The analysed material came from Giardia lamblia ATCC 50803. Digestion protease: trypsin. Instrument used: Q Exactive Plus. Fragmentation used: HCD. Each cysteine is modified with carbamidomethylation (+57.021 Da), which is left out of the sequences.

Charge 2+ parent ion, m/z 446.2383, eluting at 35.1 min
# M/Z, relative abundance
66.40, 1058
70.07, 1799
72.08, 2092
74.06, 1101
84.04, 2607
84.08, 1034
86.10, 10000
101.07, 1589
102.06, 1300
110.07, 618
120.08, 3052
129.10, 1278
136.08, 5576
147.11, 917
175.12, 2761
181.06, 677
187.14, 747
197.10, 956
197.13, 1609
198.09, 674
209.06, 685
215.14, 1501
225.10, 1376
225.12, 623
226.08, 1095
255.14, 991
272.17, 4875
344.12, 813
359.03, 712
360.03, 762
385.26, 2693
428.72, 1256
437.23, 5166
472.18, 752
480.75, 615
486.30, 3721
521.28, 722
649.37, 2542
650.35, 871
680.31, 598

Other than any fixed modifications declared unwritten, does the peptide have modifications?
No modifications to list.

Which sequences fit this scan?
1. QNYTLPR (99%)

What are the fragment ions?
70.07 imm(P), 74.06 imm(T), 84.04 imm(Q-NH3), 86.10 imm(L/I), 101.07 a1, 136.08 imm(Y), 175.12 y1, 187.14 internal-TL-CO, 197.13 internal-TL-H2O, 215.14 internal-TL, 225.10 b2-H2O, 226.08 b2-NH3, 255.14 y2-NH3, 272.17 y2, 385.26 y3, 437.23 p-H2O^2, 486.30 y4, 649.37 y5

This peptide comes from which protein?
Large ribosomal subunit protein uL4 (GL50803_0017547, A8B7H8, Giardia intestinalis), residues 255 to 261.

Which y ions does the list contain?
y1, y2, y3, y4 and y5.

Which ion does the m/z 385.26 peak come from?
Identity of m/z 385.26: y3 - the last 3 residues (LPR), charge 1+.